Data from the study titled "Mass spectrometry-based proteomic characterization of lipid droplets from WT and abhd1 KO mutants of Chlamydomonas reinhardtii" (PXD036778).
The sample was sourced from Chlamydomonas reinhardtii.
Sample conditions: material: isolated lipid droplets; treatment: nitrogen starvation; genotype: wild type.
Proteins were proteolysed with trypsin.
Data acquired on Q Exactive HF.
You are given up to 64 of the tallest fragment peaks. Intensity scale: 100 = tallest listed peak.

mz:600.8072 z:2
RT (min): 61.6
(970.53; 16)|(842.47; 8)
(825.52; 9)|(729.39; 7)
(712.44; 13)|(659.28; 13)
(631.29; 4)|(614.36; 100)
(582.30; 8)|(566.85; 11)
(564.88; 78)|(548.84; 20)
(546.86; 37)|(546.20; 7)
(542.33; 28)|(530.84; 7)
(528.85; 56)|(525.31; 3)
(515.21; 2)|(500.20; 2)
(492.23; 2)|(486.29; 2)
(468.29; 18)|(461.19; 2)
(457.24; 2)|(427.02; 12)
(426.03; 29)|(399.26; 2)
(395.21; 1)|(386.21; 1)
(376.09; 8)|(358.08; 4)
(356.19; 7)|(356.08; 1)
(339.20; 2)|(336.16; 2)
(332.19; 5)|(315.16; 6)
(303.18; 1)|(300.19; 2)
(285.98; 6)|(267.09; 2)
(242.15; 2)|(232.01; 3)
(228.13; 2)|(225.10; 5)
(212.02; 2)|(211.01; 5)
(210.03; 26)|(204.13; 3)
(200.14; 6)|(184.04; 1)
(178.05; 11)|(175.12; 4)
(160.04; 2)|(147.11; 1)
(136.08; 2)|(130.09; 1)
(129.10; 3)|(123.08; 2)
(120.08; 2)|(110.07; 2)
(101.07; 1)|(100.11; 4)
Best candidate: C(+47.98)SHLGLPIQGK (confidence 85%)
PTMs: trioxidation on C1; Chemical formula: C50H85N15O17S; Calculated monoisotopic mass: 1199.5969 Da; Backbone bonds with an ion: 8 of 10; Observed mass: 1199.600 Da; Stretches of unproven order: S2-H3, P7-I8
Fragment ions: y5 542.33, y7 712.44, b6 659.28, y8 825.52, b3 376.09, b5 546.20, y3-NH3 315.16, y3 332.19, a6 631.29, b3-H2O 358.08, y2 204.13, y10++ 525.31, y1-H2O 129.10, imm(H) 110.07, y1 147.11, imm(Q) 101.07, y1-NH3 130.09